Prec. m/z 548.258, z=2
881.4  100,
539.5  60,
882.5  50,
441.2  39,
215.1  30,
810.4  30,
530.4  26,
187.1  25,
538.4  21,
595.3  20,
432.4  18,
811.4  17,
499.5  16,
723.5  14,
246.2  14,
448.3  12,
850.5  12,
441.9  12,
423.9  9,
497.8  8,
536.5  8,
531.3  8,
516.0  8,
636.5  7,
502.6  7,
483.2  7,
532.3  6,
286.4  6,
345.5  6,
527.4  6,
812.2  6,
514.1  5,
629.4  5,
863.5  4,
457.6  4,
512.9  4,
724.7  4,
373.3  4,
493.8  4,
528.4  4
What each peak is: a2 187.1, b2 215.1, y2 246.2, b3 286.4, b4 373.3, y8-H2O++ 432.4, y8++ 441.2, y4 448.3, b5-H2O 483.2, y9++ 497.8, precursor-H2O++ 539.5, y5 595.3, y6 723.5, y6 isotope 724.7, y7 810.4, y7 isotope 811.4, b8 850.5, y8-H2O 863.5, y8 881.4, y8 isotope 882.5
Suggested sequence: TLASQM(ox)SDAR
Estimated confidence: confident
PTMs: oxidation on M6 | Monoisotopic mass: 1094.5026 Da | Precursor neutral mass: 1094.501 Da

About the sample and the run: The study covers Bathymodiolus thermophilus and Bathymodiolus azoricus. Conditions of this sample: material: gill tissue. The proteins underwent trypsin digestion. MS2 resolution: low (0.5 m/z tolerance).